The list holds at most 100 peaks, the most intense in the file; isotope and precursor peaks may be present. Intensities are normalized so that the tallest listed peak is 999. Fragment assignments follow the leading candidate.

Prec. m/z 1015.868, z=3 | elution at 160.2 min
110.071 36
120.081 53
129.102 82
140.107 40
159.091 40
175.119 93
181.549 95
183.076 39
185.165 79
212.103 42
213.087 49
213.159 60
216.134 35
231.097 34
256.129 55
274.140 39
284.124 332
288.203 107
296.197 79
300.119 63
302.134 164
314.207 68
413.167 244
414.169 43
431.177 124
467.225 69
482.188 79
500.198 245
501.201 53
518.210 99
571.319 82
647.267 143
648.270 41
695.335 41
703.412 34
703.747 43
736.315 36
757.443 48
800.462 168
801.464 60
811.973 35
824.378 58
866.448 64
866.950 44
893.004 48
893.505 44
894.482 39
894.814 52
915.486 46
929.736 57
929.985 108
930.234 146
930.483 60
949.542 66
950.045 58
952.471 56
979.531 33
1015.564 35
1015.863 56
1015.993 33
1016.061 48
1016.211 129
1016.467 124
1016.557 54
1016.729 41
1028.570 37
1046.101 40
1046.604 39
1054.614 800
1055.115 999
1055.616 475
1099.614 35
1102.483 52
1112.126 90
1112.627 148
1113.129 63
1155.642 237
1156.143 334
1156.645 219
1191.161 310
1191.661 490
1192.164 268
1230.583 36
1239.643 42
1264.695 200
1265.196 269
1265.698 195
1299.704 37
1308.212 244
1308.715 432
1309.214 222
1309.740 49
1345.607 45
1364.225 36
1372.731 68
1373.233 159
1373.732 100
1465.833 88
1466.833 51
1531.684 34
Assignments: y1 175.119; y2 288.203; y5 571.319; y7 800.462; y8 915.486; y9 1028.570; y10 1099.614; y14 1465.833; y16^2 893.004; y17^2 949.542; y19^2 1054.614; y20^2 1112.126; y21^2 1155.642; y22^2 1191.161; y23^2 1264.695; y24^2 1308.212; y25^2 1372.731; b3 302.134; b4 431.177; b5 518.210; b7 736.315; y19-NH3^2 1046.101; y24-NH3^2 1299.704; b2-H2O 183.076; b3-H2O 284.124; b4-H2O 413.167; b5-H2O 500.198; b6-H2O 647.267; a3 274.140; prec^3 1015.863; int(DP) 213.087; int(TE) 231.097; int(SDP) 300.119; Imm-F 120.081; b4-H2O+i 414.169; b5-H2O+i 501.201; b6-H2O+i 648.270; y7+i 801.464; y16^2+i 893.505; y17^2+i 950.045; y19-NH3^2+i 1046.604; y19^2+i 1055.115; y19^2+2i 1055.616; y20^2+i 1112.627; y20^2+2i 1113.129; y21^2+i 1156.143; y21^2+2i 1156.645; y22^2+i 1191.661; y22^2+2i 1192.164; y23^2+i 1265.196; y23^2+2i 1265.698; y24^2+i 1308.715; y24^2+2i 1309.214; y25^2+i 1373.233; y25^2+2i 1373.732; y14+i 1466.833
Proposed peptide: (fo)-TATESFASDPILYRPVAVALDTKGPEIR [0.90]
Elemental formula: C136H217N35O44
Matched intensity: 79%
Cleavages seen: 17 of 27
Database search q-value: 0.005
Protein match: Pyruvate kinase PKM (PKM, P14618)
Position in protein: 93-120
Taxon: Homo sapiens
Neutral mass: 3044.582 Da
Residues whose order the peaks leave open: T1-T3, P10-I11, Y13-R14, P15-V18, T22-K23, G24-E26

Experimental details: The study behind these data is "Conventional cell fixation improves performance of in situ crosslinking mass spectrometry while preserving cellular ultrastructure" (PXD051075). Organisms in this study: Escherichia coli and Homo sapiens. Sample conditions: strain: A549; material: cells; treatment: no fixation; dose: 1 mM labeling reagent; time: 30 min labeling; medium: Ham's F-12K with 10% FBS. The digesting enzyme was trypsin. Instrument: Orbitrap Eclipse (fragmentation by HCD).